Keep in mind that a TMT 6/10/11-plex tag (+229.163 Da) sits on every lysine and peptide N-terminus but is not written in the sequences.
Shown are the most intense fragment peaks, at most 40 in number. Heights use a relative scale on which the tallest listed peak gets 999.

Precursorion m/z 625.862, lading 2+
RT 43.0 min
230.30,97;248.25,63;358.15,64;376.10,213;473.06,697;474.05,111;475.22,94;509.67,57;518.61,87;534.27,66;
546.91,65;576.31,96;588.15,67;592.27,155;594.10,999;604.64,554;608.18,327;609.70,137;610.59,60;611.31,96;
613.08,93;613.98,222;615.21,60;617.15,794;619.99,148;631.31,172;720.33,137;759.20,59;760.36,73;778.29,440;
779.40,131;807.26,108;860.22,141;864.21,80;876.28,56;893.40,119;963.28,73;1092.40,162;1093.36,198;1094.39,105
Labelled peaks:
376.10	y1
473.06	b2
474.05	b2 isotope
534.27	y3
592.27	a3
617.15	precursor-H2O++
619.99	b3
631.31	y4
760.36	y5-H2O
778.29	y5
779.40	y5 isotope
876.28	y6-NH3
893.40	y6
Plausible peptides:
#1 QDFPGTK [strong, 95%]
Modified residues: only the fixed ones | Molecular formula: C51[13C]8H93N11[15N]2O16 | Intensity explained: 42% | Cleavages seen: 5 of 6 | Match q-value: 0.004 | Protein match: Terminal uridylyltransferase 7 (TUT7, Q5VYS8) | Position in protein: 1035-1041 | Order taken from the database: G5-T6

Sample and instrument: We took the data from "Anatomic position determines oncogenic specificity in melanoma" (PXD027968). Derived from Homo sapiens. Experimental condition: strain: WM3918; material: melanoma cells; genotype: CRKL overexpression; extract: anti-V5 immunoprecipitation; multiplexed groups: V5-tagged CRKL bait (6 replicates) and untagged CRKL control (5 replicates). Digestion was done with trypsin. These are CID spectra acquired on Orbitrap Fusion Lumos. The fragment scans are low resolution (about ±0.5 m/z).